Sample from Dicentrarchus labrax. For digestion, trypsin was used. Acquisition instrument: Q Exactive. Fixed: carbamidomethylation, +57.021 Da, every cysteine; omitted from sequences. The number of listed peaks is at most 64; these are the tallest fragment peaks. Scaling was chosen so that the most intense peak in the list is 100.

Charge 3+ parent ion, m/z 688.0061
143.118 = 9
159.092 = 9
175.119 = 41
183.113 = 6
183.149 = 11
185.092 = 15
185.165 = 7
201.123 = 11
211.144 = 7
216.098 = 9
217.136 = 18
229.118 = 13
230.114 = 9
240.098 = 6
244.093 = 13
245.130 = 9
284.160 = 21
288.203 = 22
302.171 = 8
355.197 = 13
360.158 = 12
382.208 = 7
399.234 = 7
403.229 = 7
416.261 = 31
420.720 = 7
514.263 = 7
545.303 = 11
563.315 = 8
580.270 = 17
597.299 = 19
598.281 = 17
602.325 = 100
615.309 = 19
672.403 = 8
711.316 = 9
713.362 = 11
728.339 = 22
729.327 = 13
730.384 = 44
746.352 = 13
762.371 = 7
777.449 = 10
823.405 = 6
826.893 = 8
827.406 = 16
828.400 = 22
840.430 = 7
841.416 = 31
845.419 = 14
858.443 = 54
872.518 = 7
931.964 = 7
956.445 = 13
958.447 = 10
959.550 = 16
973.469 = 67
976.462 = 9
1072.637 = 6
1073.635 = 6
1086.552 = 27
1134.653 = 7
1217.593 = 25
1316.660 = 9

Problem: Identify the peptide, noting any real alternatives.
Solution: {"QTGINTMVMLDQQGEQLR": "99%"}

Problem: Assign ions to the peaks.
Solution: y(1) 175.119, internal LD-CO 201.123, internal NT 216.098, internal ML-CO 217.136, internal LD 229.118, b(2) 230.114, internal DQ 244.093, internal ML 245.130, y(2) 288.203, internal MLD 360.158, b(4)-H2O 382.208, y(3)-NH3 399.234, y(3) 416.261, y(7)-H2O^2 420.720, b(5) 514.263, y(4) 545.303, b(6)-H2O 597.299, b(6)-NH3 598.281, y(5) 602.325, b(6) 615.309, y(6)-NH3 713.362, b(7)-H2O 728.339, b(7)-NH3 729.327, y(6) 730.384, b(7) 746.352, b(8)-H2O 827.406, y(7)-H2O 840.430, y(7)-NH3 841.416, b(8) 845.419, y(7) 858.443, y(8)-NH3 956.445, b(9)-H2O 958.447, y(8) 973.469, b(9) 976.462, y(9) 1086.552, y(10) 1217.593, y(11) 1316.660
Probably co-isolated: TTVLSTVVAVAANK, 2+, precursor 687.40. Ions: b(3) 302.171, y(4) 403.229, y(7) 672.403, y(9) 872.518, y(10) 959.550, y(11) 1072.637